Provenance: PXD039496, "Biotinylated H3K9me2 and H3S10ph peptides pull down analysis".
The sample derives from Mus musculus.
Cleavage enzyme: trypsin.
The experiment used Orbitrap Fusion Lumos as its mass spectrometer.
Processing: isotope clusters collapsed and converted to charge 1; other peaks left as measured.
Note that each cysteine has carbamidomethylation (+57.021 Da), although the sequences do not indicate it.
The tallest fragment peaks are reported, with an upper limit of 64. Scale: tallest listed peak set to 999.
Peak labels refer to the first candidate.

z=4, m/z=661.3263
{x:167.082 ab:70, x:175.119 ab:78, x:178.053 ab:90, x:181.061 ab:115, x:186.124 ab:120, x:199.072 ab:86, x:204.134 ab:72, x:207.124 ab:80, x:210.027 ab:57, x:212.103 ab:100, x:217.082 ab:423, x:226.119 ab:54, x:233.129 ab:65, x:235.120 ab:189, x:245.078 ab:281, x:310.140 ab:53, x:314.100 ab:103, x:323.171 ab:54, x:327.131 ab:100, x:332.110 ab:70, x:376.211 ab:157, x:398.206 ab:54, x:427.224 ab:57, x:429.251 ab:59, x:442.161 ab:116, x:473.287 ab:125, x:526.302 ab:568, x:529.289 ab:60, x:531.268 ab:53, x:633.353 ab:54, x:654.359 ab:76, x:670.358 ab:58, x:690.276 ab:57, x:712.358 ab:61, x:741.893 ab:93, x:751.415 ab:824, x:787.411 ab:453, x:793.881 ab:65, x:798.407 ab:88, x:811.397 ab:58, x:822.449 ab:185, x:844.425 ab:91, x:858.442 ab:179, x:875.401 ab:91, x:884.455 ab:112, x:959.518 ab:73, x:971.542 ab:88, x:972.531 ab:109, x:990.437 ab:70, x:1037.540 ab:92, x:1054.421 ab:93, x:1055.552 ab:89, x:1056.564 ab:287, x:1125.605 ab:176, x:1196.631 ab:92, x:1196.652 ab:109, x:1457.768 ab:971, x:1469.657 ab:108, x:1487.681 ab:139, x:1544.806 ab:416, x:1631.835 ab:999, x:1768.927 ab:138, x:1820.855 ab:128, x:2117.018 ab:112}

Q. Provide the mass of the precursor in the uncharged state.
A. A neutral mass of 2641.276 Da follows from (m/z − 1.00728) × 4.

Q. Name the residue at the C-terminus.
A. K = lysine.

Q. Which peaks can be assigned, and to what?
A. 204.134 -> y2 | 429.251 -> y4 | 526.302 -> y5 | 654.359 -> y7 | 751.415 -> y8 | 376.211 -> y8^2 | 822.449 -> y9 | 959.518 -> y10 | 1056.564 -> y11 | 741.893 -> y15^2 | 884.455 -> y18^2 | 212.103 -> b2 | 327.131 -> b3 | 442.161 -> b4 | 690.276 -> b6 | 875.401 -> b8 | 1487.681 -> b14 | 793.881 -> b15^2 | 1820.855 -> b17 | 2117.018 -> b21 | 186.124 -> y2-H2O | 1469.657 -> b14-H2O | 226.119 -> int APG | 314.100 -> int DDT-H2O | 323.171 -> int PPQ | 332.110 -> int DDT | 427.224 -> int PTEV | 531.268 -> int PHAPGA

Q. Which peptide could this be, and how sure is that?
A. PNDDTFGKPSTPTEVPHAPGAPPQGK - 99%

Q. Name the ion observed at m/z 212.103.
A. m/z 212.103 corresponds to b2, i.e. the first 2 residues (PN), charge 1+.

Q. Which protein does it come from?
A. Doublesex- and mab-3-related transcription factor 1 (Dmrt1, Q9QZ59), residues 2 to 27 (other genes whose proteins hold it: 2).

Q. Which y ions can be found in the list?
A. y2, y4, y5, y7, y8, y9, y10, y11, y15 and y18.